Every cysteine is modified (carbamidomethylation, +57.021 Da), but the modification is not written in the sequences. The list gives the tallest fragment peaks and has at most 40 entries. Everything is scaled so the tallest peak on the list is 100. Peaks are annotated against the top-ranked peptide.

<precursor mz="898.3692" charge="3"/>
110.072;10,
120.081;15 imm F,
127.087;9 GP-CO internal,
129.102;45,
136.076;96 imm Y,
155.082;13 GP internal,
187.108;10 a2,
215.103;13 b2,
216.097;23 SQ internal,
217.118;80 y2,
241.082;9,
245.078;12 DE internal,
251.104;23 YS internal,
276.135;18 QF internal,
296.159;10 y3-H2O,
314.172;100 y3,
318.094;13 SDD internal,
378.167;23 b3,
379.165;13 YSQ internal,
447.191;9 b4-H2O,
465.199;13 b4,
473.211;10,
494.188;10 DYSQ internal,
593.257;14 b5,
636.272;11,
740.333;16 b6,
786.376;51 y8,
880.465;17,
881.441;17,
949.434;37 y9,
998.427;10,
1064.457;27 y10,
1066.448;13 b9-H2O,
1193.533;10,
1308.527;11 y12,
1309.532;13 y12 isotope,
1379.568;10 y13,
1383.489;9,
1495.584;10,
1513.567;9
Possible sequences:
1. VDYSQFQESDDADEDYGRDSGPPT	secure
PTMs: none | Molecular formula: C112H157N29O49 | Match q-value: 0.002 | Source protein: Nuclear ubiquitous casein and cyclin-dependent kinase substrate 1 (NUCKS1, Q9H1E3) | Measured neutral mass: 2692.086 Da

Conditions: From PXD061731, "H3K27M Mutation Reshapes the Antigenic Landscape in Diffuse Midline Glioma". The sample was prepared from Homo sapiens. The study asks how the H3K27M histone mutation shapes HLA class I peptide presentation in paediatric diffuse midline glioma. Patient-derived H3K27M-mutant cell lines and isogenic lines with the mutant allele knocked out were profiled by immunopeptidomics, basal and after IFN-gamma stimulation. This subset holds the untreated BT245 parental and knockout samples, each as two acetonitrile fraction pools. Sample details: strain: BT245; material: cells; genotype: H3K27M knockout (mutant H3F3A allele disrupted); health: diffuse midline glioma, H3K27-altered; treatment: untreated; medium: tumour stem medium; extract: HLA class I immunoprecipitation (W6/32). Measurement was carried out with no protease digestion. Measured on Orbitrap Exploris 480 (HCD).